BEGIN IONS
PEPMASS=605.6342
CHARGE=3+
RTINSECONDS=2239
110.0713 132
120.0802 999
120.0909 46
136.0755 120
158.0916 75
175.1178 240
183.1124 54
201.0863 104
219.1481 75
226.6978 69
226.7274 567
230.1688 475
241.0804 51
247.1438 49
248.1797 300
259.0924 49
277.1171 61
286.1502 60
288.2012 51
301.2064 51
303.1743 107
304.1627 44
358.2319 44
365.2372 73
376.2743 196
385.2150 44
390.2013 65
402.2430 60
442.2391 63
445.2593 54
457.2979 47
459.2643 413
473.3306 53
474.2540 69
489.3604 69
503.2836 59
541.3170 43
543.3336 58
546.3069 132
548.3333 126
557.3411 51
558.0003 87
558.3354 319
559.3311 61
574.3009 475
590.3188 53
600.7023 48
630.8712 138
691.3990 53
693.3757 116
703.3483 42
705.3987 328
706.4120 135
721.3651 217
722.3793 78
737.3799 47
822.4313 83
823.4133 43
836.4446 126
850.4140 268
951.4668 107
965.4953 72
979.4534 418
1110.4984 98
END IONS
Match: (tmt)-AGSEFEEMFVGVGAR
Reliability: 99%
Elemental formula: C77[13C]4H124N19[15N]O25S
Calculated mass: 1813.8872 Da
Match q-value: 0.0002
Observed mass: 1813.881 Da
Residues whose order the peaks leave open: G13-A14
Matched peaks:
imm F	120.0802
y1-NH3	158.0916
y1	175.1178
FV-CO internal	219.1481
tag ion	230.1688
EE-H2O internal	241.0804
FV internal	247.1438
EE internal	259.0924
EF internal	277.1171
y3-NH3	286.1502
b1	301.2064
y3	303.1743
FVG internal	304.1627
b2	358.2319
y4-NH3	385.2150
y4	402.2430
y5-NH3	442.2391
b3	445.2593
y5	459.2643
y6-NH3	541.3170
a4	546.3069
y6	558.3354
y6 13C	559.3311
b4	574.3009
a5	693.3757
b5-H2O	703.3483
y7	705.3987
y7 13C	706.4120
b5	721.3651
b5 13C	722.3793
y8	836.4446
b6	850.4140
a7	951.4668
y9	965.4953
b7	979.4534
b8	1110.4984

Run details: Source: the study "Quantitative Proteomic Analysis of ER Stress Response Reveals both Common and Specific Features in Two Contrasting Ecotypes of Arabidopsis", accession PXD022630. Sampled organism(s): Arabidopsis thaliana. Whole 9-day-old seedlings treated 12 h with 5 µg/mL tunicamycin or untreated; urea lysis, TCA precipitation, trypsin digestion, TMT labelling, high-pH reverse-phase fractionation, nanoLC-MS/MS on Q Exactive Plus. Recorded for this sample: material: whole seedlings. Enzymatic digestion was performed using trypsin. Spectra were acquired by HCD fragmentation.